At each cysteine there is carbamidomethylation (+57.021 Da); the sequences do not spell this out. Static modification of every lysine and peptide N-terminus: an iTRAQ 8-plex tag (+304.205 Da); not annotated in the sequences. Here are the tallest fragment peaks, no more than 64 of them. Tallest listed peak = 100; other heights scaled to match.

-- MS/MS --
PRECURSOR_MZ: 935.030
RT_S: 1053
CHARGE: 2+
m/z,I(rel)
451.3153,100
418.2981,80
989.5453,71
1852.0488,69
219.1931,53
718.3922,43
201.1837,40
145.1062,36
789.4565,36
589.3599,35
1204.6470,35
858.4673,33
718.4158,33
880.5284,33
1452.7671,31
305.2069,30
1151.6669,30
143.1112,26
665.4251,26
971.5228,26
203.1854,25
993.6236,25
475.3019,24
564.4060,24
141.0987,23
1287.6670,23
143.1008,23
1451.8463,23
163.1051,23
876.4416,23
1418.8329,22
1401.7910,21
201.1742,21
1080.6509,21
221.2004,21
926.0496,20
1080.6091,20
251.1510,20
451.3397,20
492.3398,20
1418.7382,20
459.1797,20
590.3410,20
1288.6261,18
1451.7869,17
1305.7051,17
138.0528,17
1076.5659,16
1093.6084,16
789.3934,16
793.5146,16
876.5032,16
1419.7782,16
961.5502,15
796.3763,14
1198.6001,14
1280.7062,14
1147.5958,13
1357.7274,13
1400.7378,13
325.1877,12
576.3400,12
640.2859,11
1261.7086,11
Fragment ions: 451.3153 [y1] | 418.2981 [b1] | 989.5453 [b7] | 718.3922 [b4] | 789.4565 [b5] | 589.3599 [b3] | 1204.6470 [b9] | 858.4673 [b6-H2O] | 880.5284 [y5] | 1452.7671 [y11+i] | 305.2069 [intact tag] | 1151.6669 [y8] | 665.4251 [y3] | 971.5228 [b7-H2O] | 993.6236 [y6] | 475.3019 [b2] | 564.4060 [y2] | 1287.6670 [b10-H2O] | 1401.7910 [b11-NH3] | 1080.6509 [y7] | 926.0496 [precursor-H2O(2+)] | 1418.7382 [b11] | 1288.6261 [b10-NH3] | 1451.7869 [y11] | 1305.7051 [b10] | 1076.5659 [b8] | 793.5146 [y4] | 876.5032 [b6] | 961.5502 [a7] | 1280.7062 [y9] | 1400.7378 [b11-H2O] | 576.3400 [y8(2+)]
Likeliest peptide: LGNEASISQTIK
Posterior probability: 0.99
Modifications: only the fixed ones
Calculated mass: 1868.0829 Da
Intensity explained: 56%
Bonds covered: 11 of 11
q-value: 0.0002
Stretches of unproven order: none

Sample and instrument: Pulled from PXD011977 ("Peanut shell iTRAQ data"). Species of origin: Arachis hypogaea. Conditions of this sample: run type: fraction series; material: shell; extract: high-pH reversed-phase peptide fraction; itraq channels: mixed treatment conditions. The digestion used trypsin. Instrument | TripleTOF 5600.